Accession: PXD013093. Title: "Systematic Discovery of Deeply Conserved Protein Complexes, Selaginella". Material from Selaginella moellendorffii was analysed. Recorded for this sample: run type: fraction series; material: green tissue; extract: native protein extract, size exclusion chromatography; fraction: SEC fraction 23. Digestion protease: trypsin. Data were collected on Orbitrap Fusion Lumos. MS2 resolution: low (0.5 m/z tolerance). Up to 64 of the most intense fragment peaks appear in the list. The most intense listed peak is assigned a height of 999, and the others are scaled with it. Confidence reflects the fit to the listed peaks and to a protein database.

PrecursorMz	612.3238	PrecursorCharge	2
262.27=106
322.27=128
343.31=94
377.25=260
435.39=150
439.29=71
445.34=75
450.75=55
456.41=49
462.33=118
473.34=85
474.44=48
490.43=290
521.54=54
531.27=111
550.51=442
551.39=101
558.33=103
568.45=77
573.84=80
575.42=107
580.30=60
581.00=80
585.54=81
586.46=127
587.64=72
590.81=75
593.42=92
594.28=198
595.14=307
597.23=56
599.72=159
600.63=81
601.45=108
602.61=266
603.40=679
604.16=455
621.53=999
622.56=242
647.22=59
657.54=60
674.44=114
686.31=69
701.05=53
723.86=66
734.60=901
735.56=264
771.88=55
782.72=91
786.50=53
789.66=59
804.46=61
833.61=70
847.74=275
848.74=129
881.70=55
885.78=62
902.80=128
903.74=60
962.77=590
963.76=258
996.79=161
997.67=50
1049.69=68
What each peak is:
322.27	y2 +FR
435.39	y3 +I
550.51	y4 +D
621.53	y5 +A
734.60	y6 +L
847.74	y7 +L
962.77	y8 +D
262.27	b2 +FN
377.25	b3 +D
490.43	b4 +L
674.44	b6 +LA
789.66	b7 +D
902.80	b8 +I
1049.69	b9 +F
473.34	b4-17
585.54	b5-18
586.46	b5-17
657.54	b6-17
462.33	a4
551.39	y4+i
622.56	y5+i
735.56	y6+i
848.74	y7+i
903.74	b8+i
963.76	y8+i
ID: FNDLLADIFR (confidence 99%)
Mods: none | Molecular formula: C57H86N14O16 | Share of listed intensity explained: 57% | Backbone bonds with an ion: 8 of 9 | Neutral mass: 1222.633 Da